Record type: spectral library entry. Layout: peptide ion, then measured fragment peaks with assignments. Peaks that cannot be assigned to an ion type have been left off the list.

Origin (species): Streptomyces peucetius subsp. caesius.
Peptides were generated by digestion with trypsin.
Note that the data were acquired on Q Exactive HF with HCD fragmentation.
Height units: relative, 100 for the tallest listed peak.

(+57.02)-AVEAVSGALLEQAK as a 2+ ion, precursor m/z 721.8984
• 101.071 — 27 [a1];
• 129.066 — 2 [b1];
• 129.103 — 4 [y1-H2O];
• 185.129 — 4 [internal AL];
• 200.140 — 100 [a2];
• 201.089 — 3 [internal EA];
• 228.134 — 43 [b2];
• 242.150 — 3 [internal GAL];
• 300.158 — 3 [internal VEA];
• 328.199 — 6 [y3-H2O];
• 329.183 — 9 [a3];
• 346.210 — 7 [y3];
• 357.177 — 29 [b3];
• 428.214 — 32 [b4];
• 457.243 — 4 [y4-H2O];
• 475.252 — 13 [y4];
• 499.293 — 4 [y10-H2O++];
• 527.281 — 5 [b5];
• 588.337 — 11 [y5];
• 701.416 — 8 [y6];
• 742.376 — 5 [b8];
• 829.485 — 15 [y8];
• 916.509 — 26 [y9];
• 1015.581 — 11 [y10];
• 1086.607 — 13 [y11];
• 1215.668 — 20 [y12]
Match confidence: 85%

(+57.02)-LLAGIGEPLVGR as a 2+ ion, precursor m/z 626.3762
• 102.056 — 3 [E immonium];
• 143.118 — 100 [a1];
• 157.134 — 6 [internal LA-CO];
• 158.093 — 3 [y1-NH3];
• 175.119 — 12 [y1];
• 183.150 — 3 [internal PL-CO];
• 185.129 — 3 [internal LA];
• 185.166 — 5 [internal LV-CO];
• 211.145 — 4 [internal PL];
• 213.160 — 3 [internal LV];
• 232.141 — 6 [y2];
• 242.152 — 2 [internal LAG];
• 256.202 — 84 [a2];
• 284.197 — 24 [b2];
• 310.214 — 3 [internal PLV];
• 355.234 — 7 [b3];
• 367.235 — 3 [internal PLVG];
• 412.255 — 8 [b4];
• 524.324 — 2 [y5-NH3];
• 541.346 — 26 [y5];
• 727.411 — 27 [y7];
• 840.500 — 7 [y8];
• 897.518 — 24 [y9];
• 968.553 — 54 [y10];
• 1081.638 — 7 [y11]
Match confidence: 85%